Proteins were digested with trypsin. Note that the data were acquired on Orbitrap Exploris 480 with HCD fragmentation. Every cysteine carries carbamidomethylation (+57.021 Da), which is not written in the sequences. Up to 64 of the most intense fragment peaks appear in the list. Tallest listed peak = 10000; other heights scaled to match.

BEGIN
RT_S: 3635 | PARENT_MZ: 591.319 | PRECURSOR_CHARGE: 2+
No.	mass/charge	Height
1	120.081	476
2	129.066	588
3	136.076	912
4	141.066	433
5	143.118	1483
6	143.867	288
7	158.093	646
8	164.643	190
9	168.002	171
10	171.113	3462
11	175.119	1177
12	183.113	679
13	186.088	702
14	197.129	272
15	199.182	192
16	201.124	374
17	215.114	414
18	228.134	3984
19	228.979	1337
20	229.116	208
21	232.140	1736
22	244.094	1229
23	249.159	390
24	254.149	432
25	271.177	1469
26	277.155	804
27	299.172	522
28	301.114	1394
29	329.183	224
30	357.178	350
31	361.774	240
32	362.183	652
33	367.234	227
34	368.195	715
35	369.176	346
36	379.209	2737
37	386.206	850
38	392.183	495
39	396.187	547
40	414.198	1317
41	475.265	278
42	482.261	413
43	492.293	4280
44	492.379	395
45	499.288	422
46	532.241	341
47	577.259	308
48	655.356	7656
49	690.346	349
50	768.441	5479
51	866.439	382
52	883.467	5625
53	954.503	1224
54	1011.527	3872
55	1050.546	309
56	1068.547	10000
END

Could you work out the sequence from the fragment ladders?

For the precursor at m/z 591.319 in charge state 2+, the neutral mass is 1180.623 Da.

y series (read from the C-terminus; start 19.018, water plus a proton):
y1 175.119: +156.101 = R
y2 232.140: +57.021 = G
y3 379.209: +147.069 = F
y4 492.293: +113.084 = L/I
y5 655.356: +163.063 = Y
y6 768.441: +113.085 = L/I
y7 883.467: +115.026 = D
y8 954.503: +71.036 = A
y9 1011.527: +57.024 = G
y10 1068.547: +57.020 = G
Going from the last y ion to the whole peptide (MH+): 113.08 = L/I

From a start of one proton (1.007), the b ions read from the N-terminal end:
b2 171.113: +170.106 = tentatively A + V, or G + L/I, order unknown
b3 228.134: +57.021 = G
b4 299.172: +71.038 = A
b5 414.198: +115.026 = D
b7 690.346: +276.148 = tentatively L/I + Y, order unknown

The spectrum is assigned to LGGADLYLFGR, calculated mass 1180.624 Da. These steps cannot tell L from I.

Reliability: confident, 99%
Peak assignments: 120.081 Imm-F, 129.066 internal GA, 136.076 Imm-Y, 143.118 a2, 158.093 y1-NH3, 171.113 b2, 175.119 y1, 186.088 internal GGA, 201.124 internal DL-CO, 215.114 y2-NH3, 228.134 b3, 229.116 internal DL, 232.140 y2, 244.094 internal GAD, 249.159 internal LY-CO, 271.177 a4, 277.155 internal LY, 299.172 b4, 301.114 internal GGAD, 357.178 internal GADL, 362.183 y3-NH3, 379.209 y3, 386.206 a5, 392.183 internal DLY, 396.187 b5-H2O, 414.198 b5, 475.265 y4-NH3, 492.293 y4, 655.356 y5, 690.346 b7, 768.441 y6, 866.439 y7-NH3, 883.467 y7, 954.503 y8, 1011.527 y9, 1050.546 y10-H2O, 1068.547 y10